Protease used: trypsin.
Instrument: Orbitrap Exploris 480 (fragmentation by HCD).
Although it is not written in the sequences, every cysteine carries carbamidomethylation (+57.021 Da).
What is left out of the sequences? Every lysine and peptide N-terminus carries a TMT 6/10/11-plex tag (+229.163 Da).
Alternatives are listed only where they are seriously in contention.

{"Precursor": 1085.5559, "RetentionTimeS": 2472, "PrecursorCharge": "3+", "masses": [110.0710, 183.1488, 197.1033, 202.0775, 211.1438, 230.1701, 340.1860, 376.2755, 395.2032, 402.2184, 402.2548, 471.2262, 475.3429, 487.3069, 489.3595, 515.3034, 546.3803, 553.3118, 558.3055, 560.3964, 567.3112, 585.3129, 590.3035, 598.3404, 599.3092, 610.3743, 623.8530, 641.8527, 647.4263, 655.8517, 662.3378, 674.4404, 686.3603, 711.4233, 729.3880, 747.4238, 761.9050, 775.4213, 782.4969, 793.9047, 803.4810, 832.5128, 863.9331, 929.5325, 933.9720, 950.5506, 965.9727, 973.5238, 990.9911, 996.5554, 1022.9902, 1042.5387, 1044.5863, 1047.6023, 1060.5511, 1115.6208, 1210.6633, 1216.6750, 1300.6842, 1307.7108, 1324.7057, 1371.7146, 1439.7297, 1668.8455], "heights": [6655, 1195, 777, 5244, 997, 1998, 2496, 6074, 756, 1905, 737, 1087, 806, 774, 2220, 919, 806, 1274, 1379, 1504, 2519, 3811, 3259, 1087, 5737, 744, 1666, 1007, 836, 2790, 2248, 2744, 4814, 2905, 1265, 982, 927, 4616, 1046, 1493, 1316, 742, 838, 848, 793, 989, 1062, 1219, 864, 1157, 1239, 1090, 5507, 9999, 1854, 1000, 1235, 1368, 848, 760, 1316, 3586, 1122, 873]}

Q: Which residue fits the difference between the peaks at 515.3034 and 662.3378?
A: Measured gap 147.0344 versus residue mass 147.0354: a match to methionine (M) with oxidation.

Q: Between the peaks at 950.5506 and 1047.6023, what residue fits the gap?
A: Gap 97.0517: proline (P), residue mass 97.0528.

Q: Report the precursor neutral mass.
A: 3253.646 Da, which is the difference m/z − 1.00728 multiplied by 3.

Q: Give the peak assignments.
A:
1047.6023,y7
110.0710,imm H
376.2755,y1
599.3092,b9++
775.4213,b5
590.3035,b9-H2O++
711.4233,b5-CH4SO
655.8517,b10++
674.4404,y4
662.3378,b4
489.3595,y2
230.1701,intact tag
402.2184,b2
1060.5511,b8
560.3964,y3
793.9047,b12++
803.4810,y5
1324.7057,y9
729.3880,b11++
1022.9902,b17++
1210.6633,y8
973.5238,b7
183.1488,internal-IP-CO
996.5554,b8-CH4SO
1439.7297,y10
1042.5387,b8-H2O
598.3404,b4-CH4SO
965.9727,b16++
211.1438,internal-IP
950.5506,y6
747.4238,a5
515.3034,b3
1668.8455,y13
863.9331,b14-H2O++
487.3069,a3

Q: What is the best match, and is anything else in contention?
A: GDIM[+15.9949]IPTSHIFEGTADNYPFENALK
Chance of being right: 99%

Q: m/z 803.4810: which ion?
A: Peak m/z 803.4810 -> y5: the last 5 residues (ENALK), charge 1+.

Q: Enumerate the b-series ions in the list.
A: b2, b3, b4, b5, b7, b8, b9, b10, b11, b12, b16 and b17.

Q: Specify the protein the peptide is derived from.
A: Uncharacterized protein (EU348_18085, A0A411DRI6, Chryseobacterium indologenes), residues 416 to 440 (shared; other genes: 4).